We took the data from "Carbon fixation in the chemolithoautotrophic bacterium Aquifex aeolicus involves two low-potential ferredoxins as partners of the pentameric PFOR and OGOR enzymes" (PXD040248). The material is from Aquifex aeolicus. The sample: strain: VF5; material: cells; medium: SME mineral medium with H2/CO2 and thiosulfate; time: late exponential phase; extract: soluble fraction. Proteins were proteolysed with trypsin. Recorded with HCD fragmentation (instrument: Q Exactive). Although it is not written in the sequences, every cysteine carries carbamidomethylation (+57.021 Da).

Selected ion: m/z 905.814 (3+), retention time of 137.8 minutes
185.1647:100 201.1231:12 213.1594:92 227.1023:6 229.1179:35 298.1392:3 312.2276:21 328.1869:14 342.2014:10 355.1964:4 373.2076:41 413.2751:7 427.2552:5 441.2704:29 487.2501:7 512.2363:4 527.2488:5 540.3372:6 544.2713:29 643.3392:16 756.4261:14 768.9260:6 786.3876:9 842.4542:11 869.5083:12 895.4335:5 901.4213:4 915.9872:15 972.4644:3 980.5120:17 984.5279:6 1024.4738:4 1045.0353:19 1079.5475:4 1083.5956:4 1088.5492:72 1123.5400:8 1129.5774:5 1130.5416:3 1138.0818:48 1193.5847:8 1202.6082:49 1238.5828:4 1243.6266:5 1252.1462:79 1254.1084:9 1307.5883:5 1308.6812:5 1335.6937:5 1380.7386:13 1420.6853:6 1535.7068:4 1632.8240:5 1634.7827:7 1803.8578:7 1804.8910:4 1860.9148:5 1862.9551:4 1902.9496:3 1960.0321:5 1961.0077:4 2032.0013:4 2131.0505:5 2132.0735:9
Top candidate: VIVEVSEEFFRPAEVDILVGNPEK
Certainty: 0.99
Alternatives: nothing close
Elemental formula: C124H195N29O39
Monoisotopic mass: 2714.4167 Da
Share of listed intensity explained: 85%
Bonds covered: 18 of 23
Protein match: GDP-mannose 4,6-dehydratase (rfbD, O67175)
Peak labels:
185.1647 100 a2
201.1231 12 int. VE-CO
213.1594 92 b2
227.1023 6 int. PE
229.1179 35 int. VE
298.1392 3 int. PAE
312.2276 21 b3
328.1869 14 int. VEV
342.2014 10 int. IVE
355.1964 4 y3-H2O
373.2076 41 y3
413.2751 7 a4
427.2552 5 ?
441.2704 29 b4
487.2501 7 y4
512.2363 4 int. PAEVD
527.2488 5 y5-NH3
540.3372 6 b5
544.2713 29 y5
643.3392 16 y6
756.4261 14 ?
768.9260 6 y14^2+
786.3876 9 ?
842.4542 11 y15^2+
869.5083 12 y8
895.4335 5 ?
901.4213 4 ?
915.9872 15 y16^2+
972.4644 3 ?
980.5120 17 b17^2+
984.5279 6 y9
1024.4738 4 ?
1045.0353 19 y18^2+
1079.5475 4 y19-H2O^2+
1083.5956 4 y10
1088.5492 72 y19^2+
1123.5400 8 ?
1129.5774 5 y20-NH3^2+
1130.5416 3 ?
1138.0818 48 y20^2+
1193.5847 8 y21-H2O^2+
1202.6082 49 y21^2+
1238.5828 4 ?
1243.6266 5 y22-NH3^2+
1252.1462 79 y22^2+
1254.1084 9 ?
1307.5883 5 ?
1308.6812 5 y23^2+
1335.6937 5 b11
1380.7386 13 y13
1420.6853 6 ?
1535.7068 4 ?
1632.8240 5 b14
1634.7827 7 ?
1803.8578 7 ?
1804.8910 4 ?
1860.9148 5 ?
1862.9551 4 ?
1902.9496 3 ?
1960.0321 5 ?
1961.0077 4 ?
2032.0013 4 ?
2131.0505 5 ?
2132.0735 9 ?